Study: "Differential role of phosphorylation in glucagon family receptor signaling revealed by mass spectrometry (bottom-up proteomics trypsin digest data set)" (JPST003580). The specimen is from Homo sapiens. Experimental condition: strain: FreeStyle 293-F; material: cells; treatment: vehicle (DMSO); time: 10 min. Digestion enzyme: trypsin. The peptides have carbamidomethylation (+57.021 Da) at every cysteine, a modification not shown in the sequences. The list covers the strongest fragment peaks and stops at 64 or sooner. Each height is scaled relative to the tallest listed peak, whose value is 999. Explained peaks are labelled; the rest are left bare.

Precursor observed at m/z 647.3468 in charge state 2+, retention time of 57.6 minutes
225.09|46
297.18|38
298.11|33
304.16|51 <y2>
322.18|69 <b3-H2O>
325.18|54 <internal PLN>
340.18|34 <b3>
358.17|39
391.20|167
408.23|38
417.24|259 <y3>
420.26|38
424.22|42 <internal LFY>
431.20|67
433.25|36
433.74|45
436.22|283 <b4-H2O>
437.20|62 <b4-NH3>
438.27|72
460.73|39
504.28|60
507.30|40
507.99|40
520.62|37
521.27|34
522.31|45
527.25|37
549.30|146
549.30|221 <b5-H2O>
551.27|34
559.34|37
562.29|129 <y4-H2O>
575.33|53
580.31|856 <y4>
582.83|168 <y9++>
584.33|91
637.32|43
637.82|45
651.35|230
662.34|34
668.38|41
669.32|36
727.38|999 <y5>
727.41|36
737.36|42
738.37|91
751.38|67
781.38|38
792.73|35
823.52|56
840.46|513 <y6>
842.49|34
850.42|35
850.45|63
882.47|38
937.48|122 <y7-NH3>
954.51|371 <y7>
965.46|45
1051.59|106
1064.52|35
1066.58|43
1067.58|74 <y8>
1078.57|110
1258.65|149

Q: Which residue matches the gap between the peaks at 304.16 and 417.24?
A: The match is leucine or isoleucine (L/I): gap 113.08, residue mass 113.08.

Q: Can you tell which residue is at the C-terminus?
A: Residue: arginine (R).

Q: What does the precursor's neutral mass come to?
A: Take the m/z, subtract 1.00728, multiply what remains by 2, and you get 1292.679 Da.

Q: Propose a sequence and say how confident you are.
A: EPLNLFYIER
Match confidence: 99%

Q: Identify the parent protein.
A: Desmocollin-3 (DSC3, Q14574), residues 181 to 190.

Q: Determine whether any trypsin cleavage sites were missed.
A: No missed sites.

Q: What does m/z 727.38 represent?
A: The peak at m/z 727.38 is y5: the last 5 residues (FYIER), charge 1+.